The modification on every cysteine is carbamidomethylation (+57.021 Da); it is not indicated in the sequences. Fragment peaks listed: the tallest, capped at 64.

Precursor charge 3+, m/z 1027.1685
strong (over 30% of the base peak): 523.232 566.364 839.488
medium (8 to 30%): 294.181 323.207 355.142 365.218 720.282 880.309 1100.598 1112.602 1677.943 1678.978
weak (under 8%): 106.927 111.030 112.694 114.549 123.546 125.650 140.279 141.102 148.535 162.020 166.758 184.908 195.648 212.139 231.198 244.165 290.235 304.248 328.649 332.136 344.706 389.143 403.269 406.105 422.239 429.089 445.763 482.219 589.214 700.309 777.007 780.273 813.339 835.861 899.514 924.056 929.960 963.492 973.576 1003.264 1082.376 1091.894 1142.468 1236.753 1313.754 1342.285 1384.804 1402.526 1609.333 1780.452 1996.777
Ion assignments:
  244.165 y2+ +PK
  566.364 y5+ +PPK
  973.576 y8+ +FLF
  1313.754 y12+
  1384.804 y13+ +A
  1677.943 y16+ +PPV
  839.488 y16++
  1100.598 y21++
  332.136 b2+ +(+43.01)-KC
  720.282 b5+ +CVE
  880.309 b6+ +C
  1402.526 b11+
  294.181 int PPV
  323.207 int PPK
  355.142 int CPP
  365.218 int APPV
  422.239 int PPVAG
  523.232 int PPCPA
Leading candidate: (+43.01)-KCCVECPPCPAPPVAGPSVFLFPPKPK
Confidence in the match: fairly confident
Modified residues: carbamylation on the N-terminus
Precursor mass error: -3.7 ppm
Bonds covered: 9 of 26
From protein: Immunoglobulin heavy constant gamma 2 (IGHG2, P01859)
Precursor neutral mass: 3078.484 Da
Stretches of unproven order: K1-C2, C3-E5, P7-A11, P12-V14, G16-V19, F20-F22, P23-K25, P26-K27

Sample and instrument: The sample material stems from Homo sapiens. Recorded for this sample: clinical group: histologically normal; time: adult; material: lung; extract: SDS-PAGE gel protein fractionation; method: gel fractionation, LTQ Orbitrap Velos; fraction: 24. The digestion used trypsin. The technique used to fragment the peptides was HCD.